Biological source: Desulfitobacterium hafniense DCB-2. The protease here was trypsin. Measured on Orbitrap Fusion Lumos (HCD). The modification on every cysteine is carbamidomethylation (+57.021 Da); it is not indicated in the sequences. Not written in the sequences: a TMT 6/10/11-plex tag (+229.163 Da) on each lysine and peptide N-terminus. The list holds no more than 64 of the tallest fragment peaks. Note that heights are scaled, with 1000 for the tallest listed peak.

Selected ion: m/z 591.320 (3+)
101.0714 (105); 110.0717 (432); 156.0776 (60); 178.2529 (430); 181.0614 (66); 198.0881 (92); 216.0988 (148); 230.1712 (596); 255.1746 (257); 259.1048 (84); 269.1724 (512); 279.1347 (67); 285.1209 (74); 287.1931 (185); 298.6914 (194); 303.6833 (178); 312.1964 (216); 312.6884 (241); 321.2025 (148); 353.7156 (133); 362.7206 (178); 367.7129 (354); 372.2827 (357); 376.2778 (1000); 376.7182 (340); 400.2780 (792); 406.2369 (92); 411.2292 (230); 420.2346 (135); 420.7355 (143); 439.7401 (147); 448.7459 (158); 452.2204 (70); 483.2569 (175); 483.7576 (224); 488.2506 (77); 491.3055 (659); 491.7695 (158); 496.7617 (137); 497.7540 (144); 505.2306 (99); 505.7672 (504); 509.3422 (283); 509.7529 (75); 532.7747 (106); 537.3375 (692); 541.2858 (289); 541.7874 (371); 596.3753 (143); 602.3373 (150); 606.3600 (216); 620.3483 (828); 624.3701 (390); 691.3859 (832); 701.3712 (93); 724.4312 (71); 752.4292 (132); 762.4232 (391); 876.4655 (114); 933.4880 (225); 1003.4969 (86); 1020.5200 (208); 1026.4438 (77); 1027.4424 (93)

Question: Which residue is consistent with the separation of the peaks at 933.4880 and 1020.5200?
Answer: The gap comes to 87.0320. The residue that fits is serine (S), residue mass 87.0320.

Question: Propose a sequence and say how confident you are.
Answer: GLHSQSGNAAEDK (near certain)

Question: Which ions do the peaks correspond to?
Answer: y1 (376.2778) | y2 (491.3055) | y3 (620.3483) | y4 (691.3859) | y5 (762.4232) | y6 (876.4655) | y7 (933.4880) | y8 (1020.5200) | b1 (287.1931) | b2 (400.2780) | b3 (537.3375) | b3++ (269.1724) | b4 (624.3701) | b4++ (312.6884) | b5 (752.4292) | b5++ (376.7182) | b6++ (420.2346) | b7++ (448.7459) | b8++ (505.7672) | b9++ (541.2858) | y3-H2O (602.3373) | y8-NH3 (1003.4969) | b4-H2O (606.3600) | b4-H2O++ (303.6833) | b5-H2O++ (367.7129) | b6-H2O++ (411.2292) | b7-H2O++ (439.7401) | b8-H2O++ (496.7617) | b9-NH3++ (532.7747) | a2 (372.2827) | a3 (509.3422) | a4 (596.3753) | a5 (724.4312) | internal-SQ-H2O (198.0881) | internal-SQ (216.0988) | internal-SGN (259.1048) | imm(Q) (101.0714) | imm(H) (110.0717) | cleaved tag (230.1712) | b6++ iso1 (420.7355) | b9++ iso1 (541.7874)

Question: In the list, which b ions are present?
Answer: b1, b2, b3, b4, b5, b6, b7, b8 and b9.